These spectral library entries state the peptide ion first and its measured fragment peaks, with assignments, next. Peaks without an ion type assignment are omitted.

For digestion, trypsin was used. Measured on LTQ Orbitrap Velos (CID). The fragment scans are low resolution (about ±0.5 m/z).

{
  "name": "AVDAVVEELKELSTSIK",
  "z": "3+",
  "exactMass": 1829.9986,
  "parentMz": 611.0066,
  "ms2": [[357.16, 14, "b4"], [456.23, 23, "b5"], [535.34, 15, "y5"], [555.35, 11, "b6"], [639.10, 32, "y11++"], [688.62, 133, "y12++"], [738.11, 98, "y13++"], [773.72, 86, "y14++"], [777.47, 22, "y7"], [822.17, 27, "y15-H2O++"], [831.21, 1000, "y15++"]]
}
Probability: 99%